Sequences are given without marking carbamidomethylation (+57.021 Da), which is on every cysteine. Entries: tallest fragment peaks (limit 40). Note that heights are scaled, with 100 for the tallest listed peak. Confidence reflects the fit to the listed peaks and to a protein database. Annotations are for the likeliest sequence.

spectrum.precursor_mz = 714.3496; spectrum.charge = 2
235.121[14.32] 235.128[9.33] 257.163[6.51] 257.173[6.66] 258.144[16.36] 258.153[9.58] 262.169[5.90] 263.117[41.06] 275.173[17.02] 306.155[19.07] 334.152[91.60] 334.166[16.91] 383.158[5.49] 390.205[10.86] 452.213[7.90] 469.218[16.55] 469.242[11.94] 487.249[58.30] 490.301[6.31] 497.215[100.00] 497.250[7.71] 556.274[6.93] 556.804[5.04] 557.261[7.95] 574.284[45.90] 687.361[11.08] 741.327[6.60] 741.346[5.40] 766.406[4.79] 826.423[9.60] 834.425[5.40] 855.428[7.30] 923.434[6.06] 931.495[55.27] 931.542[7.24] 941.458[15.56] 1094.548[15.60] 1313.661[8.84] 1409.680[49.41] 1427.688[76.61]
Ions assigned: {"y2 +QK": 275.17, "y3 +D": 390.21, "y4 +P": 487.25, "y5 +S": 574.28, "y6 +L": 687.36, "y7 +F": 834.43, "y8 +P": 931.50, "y9 +Y": 1094.55, "b2 +[+27.9949]-PH": 263.12, "b3 +A": 334.15, "b4 +Y": 497.22, "b6 +PF": 741.33, "b8 +LS": 941.46, "y2-H2O": 257.16, "y2-NH3": 258.14, "y4-H2O": 469.24, "y5-H2O": 556.27, "y5-NH3": 557.26, "b8-H2O": 923.43, "a2": 235.12, "a3": 306.16, "a4": 469.22}
Possible peptides:
  [+27.9949]-PHAYPFLSPDQK (90%)
Formula: C67H94N16O19 | Calculated monoisotopic mass: 1426.6881 Da | Mass error: -2.4 ppm | Bonds covered: 9 of 11 | Neutral mass: 1426.685 Da | Residues the ladder does not order: P1-H2, Q11-K12

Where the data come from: The study characterises the host–parasite interface between Ligula intestinalis plerocercoids and their fish host, the common bream. Proteomes of tegumental washes from the parasite surface and of body cavity washes from infected and uninfected bream were compared, with each sample run in duplicate. Experimental condition: extract: PBS wash with protease inhibitors. Digestion: trypsin. Spectra from timsTOF Pro.